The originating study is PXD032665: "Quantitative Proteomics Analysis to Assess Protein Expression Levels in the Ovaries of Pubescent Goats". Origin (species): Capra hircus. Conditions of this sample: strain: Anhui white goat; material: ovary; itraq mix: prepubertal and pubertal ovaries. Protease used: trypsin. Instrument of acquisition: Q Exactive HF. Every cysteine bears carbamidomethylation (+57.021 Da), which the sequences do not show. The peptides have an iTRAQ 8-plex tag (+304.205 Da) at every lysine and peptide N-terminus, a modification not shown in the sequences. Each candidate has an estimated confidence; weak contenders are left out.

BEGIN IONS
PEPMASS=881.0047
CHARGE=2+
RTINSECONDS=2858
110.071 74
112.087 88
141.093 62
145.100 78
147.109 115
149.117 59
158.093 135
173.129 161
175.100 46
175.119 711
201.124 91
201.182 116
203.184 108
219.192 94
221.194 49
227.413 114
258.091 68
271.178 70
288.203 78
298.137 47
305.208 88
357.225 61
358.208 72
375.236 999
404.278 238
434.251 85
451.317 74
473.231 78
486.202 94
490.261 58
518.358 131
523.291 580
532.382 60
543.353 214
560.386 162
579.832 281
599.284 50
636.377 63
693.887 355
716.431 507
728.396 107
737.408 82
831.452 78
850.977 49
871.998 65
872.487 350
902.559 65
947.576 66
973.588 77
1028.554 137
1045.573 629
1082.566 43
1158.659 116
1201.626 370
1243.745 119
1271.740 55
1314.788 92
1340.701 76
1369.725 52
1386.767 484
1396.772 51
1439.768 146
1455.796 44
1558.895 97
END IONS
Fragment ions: {"112.087": "imm. R-NH3", "158.093": "y1-NH3", "173.129": "int. SL-CO", "175.119": "y1", "201.124": "int. SL", "258.091": "int. PC", "271.178": "y2-NH3", "288.203": "y2", "357.225": "y3-H2O", "358.208": "y3-NH3", "375.236": "y3", "404.278": "b1", "473.231": "y4-NH3", "486.202": "int. PCID", "490.261": "y4", "523.291": "b6++", "532.382": "a2", "543.353": "b2-NH3", "560.386": "b2", "579.832": "b7++", "599.284": "int. PCIDL", "636.377": "b8++", "693.887": "b9++", "716.431": "y6", "728.396": "b10-H2O++", "737.408": "b10++", "831.452": "y7", "871.998": "precursor-H2O++", "872.487": "precursor-NH3++", "1028.554": "b6-NH3", "1045.573": "b6", "1158.659": "b7", "1201.626": "y10", "1243.745": "a8", "1271.740": "b8", "1340.701": "y11-NH3", "1369.725": "b9-NH3", "1386.767": "b9", "1455.796": "b10-H2O"}
Sequence: VRPCIDLIDSLR (firm)
Modified residues: only the fixed ones
Elemental formula: C69[13C]7H133N22[15N]O22S
Theoretical neutral mass: 1759.9921 Da
Precursor mass error: +1.5 ppm
Intensity explained: 80%
Bond coverage: 9 of 11
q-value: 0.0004
Stretches of unproven order: P3-I5